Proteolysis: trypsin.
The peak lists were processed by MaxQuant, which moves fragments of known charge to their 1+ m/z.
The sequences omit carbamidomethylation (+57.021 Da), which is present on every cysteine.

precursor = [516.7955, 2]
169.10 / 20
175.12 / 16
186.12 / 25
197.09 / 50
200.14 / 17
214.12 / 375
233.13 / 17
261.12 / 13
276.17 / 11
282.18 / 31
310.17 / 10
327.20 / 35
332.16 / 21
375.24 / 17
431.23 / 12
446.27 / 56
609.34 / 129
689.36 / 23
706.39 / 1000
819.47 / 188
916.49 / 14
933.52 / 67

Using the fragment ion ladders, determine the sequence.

The precursor appears at m/z 516.7955 with charge 2+; its neutral mass is 1031.576 Da.

From the C-terminus, the y series, with water plus one proton (19.018) as its origin:
y1 175.12: +156.10 = R
y2 276.17: +101.05 = T
y3 375.24: +99.07 = V
y4 446.27: +71.03 = A
y5 609.34: +163.07 = Y
y6 706.39: +97.05 = P
y7 819.47: +113.08 = L/I
y8 933.52: +114.05 = N
Step from the final y ion to the whole peptide (MH+): 99.06 = V

b ladder as read from the N-terminus, with a proton (1.007) as the base:
b2 214.12: +213.11 = a gap consistent with G + R, or N + V
b3 327.20: +113.08 = L/I

It matches VNLPYAVTR, which is 1031.576 Da by calculation. These steps cannot tell L from I.

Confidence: almost certain, 99%
Fragment assignments:
ion	m/z
y1	175.12
y2	276.17
y3	375.24
y4	446.27
y5	609.34
y6	706.39
y7	819.47
y8	933.52
b2	214.12
b3	327.20
y6-NH3	689.36
y8-NH3	916.49
b2-NH3	197.09
b3-NH3	310.17
a2	186.12
internal PY-CO	233.13
internal PY	261.12
internal PYA	332.16
internal PYAV	431.23